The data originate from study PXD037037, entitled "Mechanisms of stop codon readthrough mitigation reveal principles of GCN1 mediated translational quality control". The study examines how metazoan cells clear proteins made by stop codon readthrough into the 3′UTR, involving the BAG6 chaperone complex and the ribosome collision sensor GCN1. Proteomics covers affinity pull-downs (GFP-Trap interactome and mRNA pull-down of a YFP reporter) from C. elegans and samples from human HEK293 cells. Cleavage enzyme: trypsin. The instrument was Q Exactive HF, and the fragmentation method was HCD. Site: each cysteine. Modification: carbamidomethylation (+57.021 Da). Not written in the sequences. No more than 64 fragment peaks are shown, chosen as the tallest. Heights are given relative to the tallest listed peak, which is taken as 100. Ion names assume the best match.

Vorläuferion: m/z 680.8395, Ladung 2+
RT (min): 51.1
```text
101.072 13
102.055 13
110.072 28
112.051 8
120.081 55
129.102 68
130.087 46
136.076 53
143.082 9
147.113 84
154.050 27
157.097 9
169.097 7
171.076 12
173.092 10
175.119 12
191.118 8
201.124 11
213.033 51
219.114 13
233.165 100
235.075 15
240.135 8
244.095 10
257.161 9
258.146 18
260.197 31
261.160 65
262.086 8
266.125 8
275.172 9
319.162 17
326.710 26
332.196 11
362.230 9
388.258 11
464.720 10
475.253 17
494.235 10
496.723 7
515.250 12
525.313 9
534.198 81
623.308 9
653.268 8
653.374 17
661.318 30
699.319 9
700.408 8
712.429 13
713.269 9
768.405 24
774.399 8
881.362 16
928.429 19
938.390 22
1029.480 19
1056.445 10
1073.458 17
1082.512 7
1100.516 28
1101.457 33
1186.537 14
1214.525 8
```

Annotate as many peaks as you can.
imm(Q) = 101.072, imm(H) = 110.072, imm(F) = 120.081, y1-H2O = 129.102, y1-NH3 = 130.087, y1 = 147.113, AT internal = 173.092, FA-CO internal = 191.118, FA internal = 219.114, a2 = 233.165, N(+0.98)GA internal = 244.095, y2-H2O = 257.161, y2-NH3 = 258.146, b2 = 261.160, TC internal = 262.086, GAH internal = 266.125, y2 = 275.172, b3 = 332.196, y3 = 388.258, y8++ = 464.720, y4 = 525.313, y6 = 653.374, y7 = 768.405, y8 = 928.429, y9 = 1029.480, y10-H2O = 1082.512, y10 = 1100.516

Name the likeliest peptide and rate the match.
IFATCN(+0.98)GAHIQK
Probability correct: 99%
Could also be: n/a

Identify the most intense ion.
It is a2 at m/z 233.165: the first 2 residues (IF), charge 1+, minus CO.

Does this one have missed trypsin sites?
None.

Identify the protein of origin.
Annexin (nex-3, Q27473, Caenorhabditis elegans), residues 192 to 203.